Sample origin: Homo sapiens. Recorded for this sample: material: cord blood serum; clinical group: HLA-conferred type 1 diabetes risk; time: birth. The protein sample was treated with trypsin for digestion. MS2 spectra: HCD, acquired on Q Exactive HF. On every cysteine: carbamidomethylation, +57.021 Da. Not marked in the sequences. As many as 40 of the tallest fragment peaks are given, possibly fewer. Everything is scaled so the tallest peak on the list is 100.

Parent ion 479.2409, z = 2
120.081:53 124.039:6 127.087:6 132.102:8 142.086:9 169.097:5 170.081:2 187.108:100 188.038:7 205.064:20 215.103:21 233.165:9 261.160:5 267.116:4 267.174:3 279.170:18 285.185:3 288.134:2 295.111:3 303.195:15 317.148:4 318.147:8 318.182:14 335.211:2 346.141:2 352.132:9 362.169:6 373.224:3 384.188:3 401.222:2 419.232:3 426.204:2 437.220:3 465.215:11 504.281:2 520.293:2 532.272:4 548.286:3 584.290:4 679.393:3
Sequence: DVFLGM[Oxidation]FL
Match probability: 99%
Modifications: oxidation on M6 | Formula: C46H68N8O12S | Calculated monoisotopic mass: 956.4677 Da | Precursor mass error: -0.5 ppm | Matched intensity: 74% | Cleavages seen: 5 of 7 | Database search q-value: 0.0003 | Source protein: Albumin (ALB, P02768) | Protein positions: 348-355 | Taxon: Homo sapiens | Precursor neutral mass: 956.467 Da | Peptide ends: one end was not made by the enzyme | Order not shown by the fragments: D1-V2, L4-G5
Explained peaks:
ion	m/z
a2+	187.108
immonium F	120.081
b2+	215.103
internal GM[Oxidation]	205.064
y2+	279.170
internal FLG	318.182
y4-H2O+	465.215
internal GM[Oxidation]F	352.132
y1+	132.102
internal LGM[Oxidation]	318.147
b3+	362.169
y2-H2O+	261.160
internal M[Oxidation]F-CO	267.116
b5+	532.272
internal M[Oxidation]F	295.111
y3+	426.204
a5+	504.281